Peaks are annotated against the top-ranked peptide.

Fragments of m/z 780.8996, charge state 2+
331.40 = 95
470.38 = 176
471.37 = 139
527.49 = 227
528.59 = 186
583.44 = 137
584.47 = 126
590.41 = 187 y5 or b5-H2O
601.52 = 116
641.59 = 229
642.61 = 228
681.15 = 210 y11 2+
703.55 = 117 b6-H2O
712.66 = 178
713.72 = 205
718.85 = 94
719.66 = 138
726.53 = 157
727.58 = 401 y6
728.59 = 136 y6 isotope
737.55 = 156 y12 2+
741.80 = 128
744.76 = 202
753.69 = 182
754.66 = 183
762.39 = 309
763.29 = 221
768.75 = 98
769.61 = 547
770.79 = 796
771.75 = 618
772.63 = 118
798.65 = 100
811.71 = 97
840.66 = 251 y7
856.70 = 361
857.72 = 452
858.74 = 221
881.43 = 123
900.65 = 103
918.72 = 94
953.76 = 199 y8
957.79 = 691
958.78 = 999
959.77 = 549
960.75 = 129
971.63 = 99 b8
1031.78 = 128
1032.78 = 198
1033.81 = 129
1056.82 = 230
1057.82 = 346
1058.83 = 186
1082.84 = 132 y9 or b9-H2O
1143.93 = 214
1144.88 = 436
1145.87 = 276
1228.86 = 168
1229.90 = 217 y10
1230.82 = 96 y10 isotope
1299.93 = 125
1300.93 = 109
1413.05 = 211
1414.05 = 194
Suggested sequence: SLMFEILHESAQR
Reliability: 90%
PTMs: none
Molecular formula: C68H109N19O21S
Theoretical neutral mass: 1559.7766 Da
Error: +5.1 ppm
Intensity explained: 15%
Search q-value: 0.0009
Neutral mass: 1559.785 Da
Order not fixed by the main ion series: F4-E5, E9-R13

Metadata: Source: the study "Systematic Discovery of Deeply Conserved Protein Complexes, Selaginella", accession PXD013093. Sample from Selaginella moellendorffii. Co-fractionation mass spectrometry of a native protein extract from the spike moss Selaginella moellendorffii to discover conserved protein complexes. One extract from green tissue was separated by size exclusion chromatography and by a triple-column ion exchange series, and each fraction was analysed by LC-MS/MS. Protease used: trypsin. Acquisition was done on Orbitrap Fusion Lumos. The fragment scans are low resolution (about ±0.5 m/z).